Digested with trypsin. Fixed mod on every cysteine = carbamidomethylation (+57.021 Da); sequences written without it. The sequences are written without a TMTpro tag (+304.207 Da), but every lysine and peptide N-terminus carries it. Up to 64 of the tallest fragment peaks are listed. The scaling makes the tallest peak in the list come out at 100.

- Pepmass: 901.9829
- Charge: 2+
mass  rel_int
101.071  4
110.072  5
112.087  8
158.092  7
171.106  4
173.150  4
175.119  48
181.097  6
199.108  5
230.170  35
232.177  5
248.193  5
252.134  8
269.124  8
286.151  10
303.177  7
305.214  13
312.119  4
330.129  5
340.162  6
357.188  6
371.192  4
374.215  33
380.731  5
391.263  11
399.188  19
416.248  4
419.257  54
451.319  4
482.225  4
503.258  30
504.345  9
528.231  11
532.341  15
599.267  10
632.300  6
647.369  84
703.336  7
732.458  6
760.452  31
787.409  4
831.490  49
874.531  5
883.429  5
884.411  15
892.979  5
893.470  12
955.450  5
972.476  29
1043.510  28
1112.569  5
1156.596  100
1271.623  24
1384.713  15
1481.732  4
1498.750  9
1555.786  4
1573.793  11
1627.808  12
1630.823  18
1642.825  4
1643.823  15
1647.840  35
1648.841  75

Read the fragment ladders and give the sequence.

With m/z 901.9829 and charge 2+, the precursor has a neutral mass of 1801.951 Da.

y ions in order from the C-terminus, measured from water plus a proton (19.018):
y1 175.119: +156.101 = R
y2 303.177: +128.058 = Q
y3 374.215: +71.038 = A
y4 503.258: +129.043 = E
y5 632.300: +129.042 = E
y6 703.336: +71.036 = A
y(n) 972.476: +269.140 = residues left unassigned
y(n) 1043.510: +71.034 = A
y(n) 1156.596: +113.086 = L/I
y(n) 1271.623: +115.027 = D
y(n) 1384.713: +113.090 = L/I
Going from the last y ion to the whole peptide (MH+): 418.25 = N with the terminal +304.21

Here is the b series, read from the N-terminus and starting from a proton (1.007):
b1 419.257: +418.250 = N with the terminal +304.21
b2 532.341: +113.084 = L/I
b3 647.369: +115.028 = D
b4 760.452: +113.083 = L/I
b5 831.490: +71.038 = A

Result: NLDLA<269.140>AEEAQR, incomplete where a mass is shown. Any L could be I.

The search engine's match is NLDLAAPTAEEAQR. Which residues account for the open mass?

APT accounts for the 269.140 gap (calc. 269.138).
Whole peptide: calculated 1801.949 Da, measured 1801.951.

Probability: 0.99
Annotated peaks:
ion	m/z
imm Q	101.071
imm R-NH3	112.087
y1-NH3	158.092
y1	175.119
internal-PT-H2O	181.097
internal-PT	199.108
y2-NH3	286.151
y2	303.177
intact tag	305.214
internal-AEE-H2O	312.119
internal-AEE	330.129
y3-NH3	357.188
internal-DLAA	371.192
y3	374.215
a1	391.263
internal-PTAE	399.188
b1	419.257
y4	503.258
a2	504.345
internal-PTAEE	528.231
b2	532.341
internal-PTAEEA	599.267
y5	632.300
b3	647.369
y6	703.336
a4	732.458
b4	760.452
b5	831.490
y8-H2O	883.429
y8-NH3	884.411
precursor-H2O++	892.979
precursor-NH3++	893.470
y9-NH3	955.450
y9	972.476
y10	1043.510
y11	1156.596
y12	1271.623
y13	1384.713